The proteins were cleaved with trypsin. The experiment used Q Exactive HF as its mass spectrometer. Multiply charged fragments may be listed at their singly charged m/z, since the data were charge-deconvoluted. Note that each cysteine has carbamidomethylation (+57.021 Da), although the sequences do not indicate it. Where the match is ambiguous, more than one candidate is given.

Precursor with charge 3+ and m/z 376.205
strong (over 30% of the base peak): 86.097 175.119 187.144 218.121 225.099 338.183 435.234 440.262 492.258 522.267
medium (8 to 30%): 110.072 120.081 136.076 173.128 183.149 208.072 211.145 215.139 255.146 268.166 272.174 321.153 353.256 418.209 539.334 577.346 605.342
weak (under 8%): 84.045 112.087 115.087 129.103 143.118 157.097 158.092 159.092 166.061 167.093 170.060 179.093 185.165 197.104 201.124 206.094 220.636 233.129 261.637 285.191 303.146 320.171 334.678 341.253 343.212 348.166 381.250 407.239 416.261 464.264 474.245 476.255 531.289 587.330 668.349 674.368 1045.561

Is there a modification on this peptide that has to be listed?
No modification to report.

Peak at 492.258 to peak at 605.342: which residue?
Subtraction gives 113.084, which matches the residue mass of leucine or isoleucine (L/I) (113.084).

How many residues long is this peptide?
10 residues.

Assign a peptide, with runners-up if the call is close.
SHPLGISPYR
Conf.: 0.99
Could also be: none

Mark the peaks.
imm. L/I 86.10, imm. H 110.07, imm. R-NH3 112.09, imm. Y 136.08, y1-NH3 158.09, int(IS-CO) 173.13, y1 175.12, int(PL-CO) 183.15, a2 197.10, int(IS) 201.12, int(PL) 211.15, b4++ 218.12, b2 225.10, y4++ 261.64, int(PLG) 268.17, y2-H2O 320.17, y2-NH3 321.15, y2 338.18, int(PLGI) 381.25, a4 407.24, y3-NH3 418.21, b4 435.23, a5 464.26, b5-H2O 474.25, b5 492.26, y4 522.27, a6 577.35, b6-H2O 587.33, b6 605.34, b7-H2O 674.37

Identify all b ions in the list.
b2, b4, b5 and b6.

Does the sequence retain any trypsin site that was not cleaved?
No, none.

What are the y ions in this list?
y1, y2 and y4.

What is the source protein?
Uncharacterized protein (SMACR_06085, A0A8S8ZPP3), residues 447 to 456.